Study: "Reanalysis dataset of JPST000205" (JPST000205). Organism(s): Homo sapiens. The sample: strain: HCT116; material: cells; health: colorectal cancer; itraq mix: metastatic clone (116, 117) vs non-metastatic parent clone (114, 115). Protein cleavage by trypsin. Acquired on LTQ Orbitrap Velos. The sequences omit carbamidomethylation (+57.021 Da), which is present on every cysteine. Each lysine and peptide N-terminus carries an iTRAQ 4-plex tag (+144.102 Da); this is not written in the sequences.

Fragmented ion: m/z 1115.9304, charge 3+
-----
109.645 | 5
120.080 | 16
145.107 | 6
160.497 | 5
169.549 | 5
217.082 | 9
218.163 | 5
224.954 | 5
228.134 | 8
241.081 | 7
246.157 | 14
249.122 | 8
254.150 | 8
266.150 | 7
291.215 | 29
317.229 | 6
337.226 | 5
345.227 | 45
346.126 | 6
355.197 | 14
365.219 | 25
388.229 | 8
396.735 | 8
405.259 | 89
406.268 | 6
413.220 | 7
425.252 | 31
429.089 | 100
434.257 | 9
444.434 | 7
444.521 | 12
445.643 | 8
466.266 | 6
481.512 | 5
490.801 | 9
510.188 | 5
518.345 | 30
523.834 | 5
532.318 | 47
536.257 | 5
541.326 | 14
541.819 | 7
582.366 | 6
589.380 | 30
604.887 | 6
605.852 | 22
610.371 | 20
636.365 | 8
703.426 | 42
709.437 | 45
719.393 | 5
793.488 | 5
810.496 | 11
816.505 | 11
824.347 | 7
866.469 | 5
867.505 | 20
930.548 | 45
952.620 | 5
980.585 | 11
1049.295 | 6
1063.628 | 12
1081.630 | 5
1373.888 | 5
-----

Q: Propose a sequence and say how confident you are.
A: TVPPAVTGITFLSGGQSEEEASINLNAINK
Certainty: secure
Alternatives: n/a

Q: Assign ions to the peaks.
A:
291.215,y1
405.259,y2
518.345,y3
589.380,y4
703.426,y5
816.505,y6
930.548,y7
246.157,b1
345.227,b2
610.371,b5
709.437,b6
810.496,b7
867.505,b8
980.585,b9
1081.630,b10
388.229,y2-NH3
1063.628,b10-H2O
218.163,a1
317.229,a2
217.082,internal SE
228.134,internal IN
249.122,internal TF
266.150,internal PPA
346.126,internal SEE
365.219,internal VPPA
466.266,internal PPAVT
120.080,imm(F)

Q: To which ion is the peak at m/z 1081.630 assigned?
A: m/z 1081.630: b10, the first 10 residues (TVPPAVTGIT), charge 1+.

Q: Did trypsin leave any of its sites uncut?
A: No missed cleavages.